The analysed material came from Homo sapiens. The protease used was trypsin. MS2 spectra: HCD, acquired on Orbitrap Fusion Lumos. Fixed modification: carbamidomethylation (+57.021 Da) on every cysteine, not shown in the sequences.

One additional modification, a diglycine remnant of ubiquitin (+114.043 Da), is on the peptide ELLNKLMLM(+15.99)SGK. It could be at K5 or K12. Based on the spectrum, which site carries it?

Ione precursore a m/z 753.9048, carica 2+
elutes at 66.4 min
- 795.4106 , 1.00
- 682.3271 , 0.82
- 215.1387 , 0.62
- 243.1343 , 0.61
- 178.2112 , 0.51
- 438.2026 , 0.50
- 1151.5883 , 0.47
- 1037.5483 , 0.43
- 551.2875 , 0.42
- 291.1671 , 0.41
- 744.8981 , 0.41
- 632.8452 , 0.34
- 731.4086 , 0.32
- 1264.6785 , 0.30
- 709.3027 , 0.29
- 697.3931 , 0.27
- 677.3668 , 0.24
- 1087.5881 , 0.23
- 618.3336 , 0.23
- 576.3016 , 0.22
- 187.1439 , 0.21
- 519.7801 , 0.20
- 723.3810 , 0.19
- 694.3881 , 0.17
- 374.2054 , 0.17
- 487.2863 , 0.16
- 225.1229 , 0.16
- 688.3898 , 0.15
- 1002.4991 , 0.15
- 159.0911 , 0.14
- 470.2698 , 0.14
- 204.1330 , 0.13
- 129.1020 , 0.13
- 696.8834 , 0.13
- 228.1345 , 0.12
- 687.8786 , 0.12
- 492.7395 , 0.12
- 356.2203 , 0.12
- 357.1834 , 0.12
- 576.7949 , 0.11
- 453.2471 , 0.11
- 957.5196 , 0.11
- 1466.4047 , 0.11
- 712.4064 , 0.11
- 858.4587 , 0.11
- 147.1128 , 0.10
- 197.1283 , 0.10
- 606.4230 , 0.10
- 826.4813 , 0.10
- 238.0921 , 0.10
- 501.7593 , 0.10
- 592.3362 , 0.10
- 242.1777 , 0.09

Evidence: y4+ at 438.2026, y6+ at 682.3271 and y7+ at 795.4106. Fits K5. Does not fit K12. The modification is assigned to K5: ELLNK(+114.04)LMLM(+15.99)SGK.

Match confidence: confident
Marked peaks: 129.1020 y1-H2O+; 147.1128 y1+; 204.1330 y2+; 215.1387 a2+; 225.1229 b2-H2O+; 228.1345 internal LN; 243.1343 b2+; 291.1671 y3+; 356.2203 b3+; 374.2054 y4-CH4SO+; 438.2026 y4+; 470.2698 internal LNK(+114.04); 487.2863 y5-CH4SO+; 551.2875 y5+; 576.3016 y9++; 618.3336 y6-CH4SO+; 632.8452 y10++; 682.3271 y6+; 694.3881 b5-H2O+; 712.4064 b5+; 731.4086 y7-CH4SO+; 744.8981 p-H2O++; 795.4106 y7+; 1037.5483 y8+; 1087.5881 y9-CH4SO+; 1151.5883 y9+; 1264.6785 y10+